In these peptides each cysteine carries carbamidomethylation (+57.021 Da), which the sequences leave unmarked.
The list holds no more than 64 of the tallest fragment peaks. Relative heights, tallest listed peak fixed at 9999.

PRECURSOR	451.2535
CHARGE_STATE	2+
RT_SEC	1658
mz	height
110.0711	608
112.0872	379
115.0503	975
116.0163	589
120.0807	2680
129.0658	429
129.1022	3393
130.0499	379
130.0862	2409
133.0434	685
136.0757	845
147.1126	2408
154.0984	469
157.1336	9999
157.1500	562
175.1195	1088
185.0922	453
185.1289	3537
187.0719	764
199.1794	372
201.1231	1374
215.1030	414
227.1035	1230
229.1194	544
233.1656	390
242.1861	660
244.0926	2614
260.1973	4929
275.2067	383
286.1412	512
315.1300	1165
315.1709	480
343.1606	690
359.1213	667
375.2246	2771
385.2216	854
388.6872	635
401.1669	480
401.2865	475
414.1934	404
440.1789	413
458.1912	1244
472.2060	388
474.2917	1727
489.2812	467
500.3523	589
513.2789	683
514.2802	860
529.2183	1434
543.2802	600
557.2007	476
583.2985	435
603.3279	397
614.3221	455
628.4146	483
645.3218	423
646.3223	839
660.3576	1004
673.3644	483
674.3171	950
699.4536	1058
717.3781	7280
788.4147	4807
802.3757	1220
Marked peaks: 147.1126 (y1), 260.1973 (y2), 375.2246 (y3), 474.2917 (y4), 660.3576 (y6), 717.3781 (y7), 788.4147 (y8), 185.1289 (b2), 129.1022 (y1-H2O), 130.0862 (y1-NH3), 242.1861 (y2-H2O), 157.1336 (a2), 115.0503 (int(GG)), 129.0658 (int(AG)), 187.0719 (int(GE)), 201.1231 (int(EV-CO)), 215.1030 (int(VD)), 229.1194 (int(EV)), 244.0926 (int(GGE)), 286.1412 (int(GEV)), 315.1300 (int(AGGE)), 343.1606 (int(GGEV)), 401.1669 (int(GEVD))
First choice: LAGGEVDLK, 99%
Matched intensity: 66% | Bonds covered: 7 of 8 | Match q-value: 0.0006 | From protein: Pro-epidermal growth factor (EGF, P01133) | Taxon: Homo sapiens | Specificity: one end was not made by the enzyme

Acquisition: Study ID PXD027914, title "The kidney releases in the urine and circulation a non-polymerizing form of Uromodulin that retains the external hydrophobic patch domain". The sample was sourced from Homo sapiens. The digesting enzyme was trypsin. Fragmentation technique: HCD.